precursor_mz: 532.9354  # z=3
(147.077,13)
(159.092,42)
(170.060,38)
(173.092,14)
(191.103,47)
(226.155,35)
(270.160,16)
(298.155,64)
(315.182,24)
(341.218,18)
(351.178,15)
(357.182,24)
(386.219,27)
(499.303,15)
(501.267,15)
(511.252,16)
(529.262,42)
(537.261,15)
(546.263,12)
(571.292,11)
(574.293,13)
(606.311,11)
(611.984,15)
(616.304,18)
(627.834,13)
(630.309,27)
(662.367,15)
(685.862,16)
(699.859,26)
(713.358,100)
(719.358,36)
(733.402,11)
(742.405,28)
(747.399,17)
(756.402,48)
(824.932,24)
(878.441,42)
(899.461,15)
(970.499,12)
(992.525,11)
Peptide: WKALYTDPKSSETA
Conf.: probable, 90%
Monoisotopic mass: 1595.7831 Da; Mass error: +0.8 ppm; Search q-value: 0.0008; Taxon: Mus musculus; Residues the ladder does not order: W1-K2, T6-D7, P8-E12, T13-A14
Peak annotations:
(147.077,13) = unassigned
(159.092,42) = immonium W
(170.060,38) = unassigned
(173.092,14) = y2-H2O
(191.103,47) = y2
(226.155,35) = unassigned
(270.160,16) = unassigned
(298.155,64) = b2-NH3
(315.182,24) = b2
(341.218,18) = unassigned
(351.178,15) = y7-H2O²⁺
(357.182,24) = unassigned
(386.219,27) = b3
(499.303,15) = b4
(501.267,15) = unassigned
(511.252,16) = unassigned
(529.262,42) = int. PKSSE
(537.261,15) = unassigned
(546.263,12) = unassigned
(571.292,11) = unassigned
(574.293,13) = unassigned
(606.311,11) = unassigned
(611.984,15) = unassigned
(616.304,18) = unassigned
(627.834,13) = unassigned
(630.309,27) = int. PKSSET
(662.367,15) = b5
(685.862,16) = unassigned
(699.859,26) = unassigned
(713.358,100) = unassigned
(719.358,36) = y7
(733.402,11) = unassigned
(742.405,28) = unassigned
(747.399,17) = unassigned
(756.402,48) = unassigned
(824.932,24) = unassigned
(878.441,42) = b7
(899.461,15) = unassigned
(970.499,12) = unassigned
(992.525,11) = unassigned

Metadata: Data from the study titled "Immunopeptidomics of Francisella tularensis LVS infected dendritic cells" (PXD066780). Protease: none. Spectra from Q Exactive.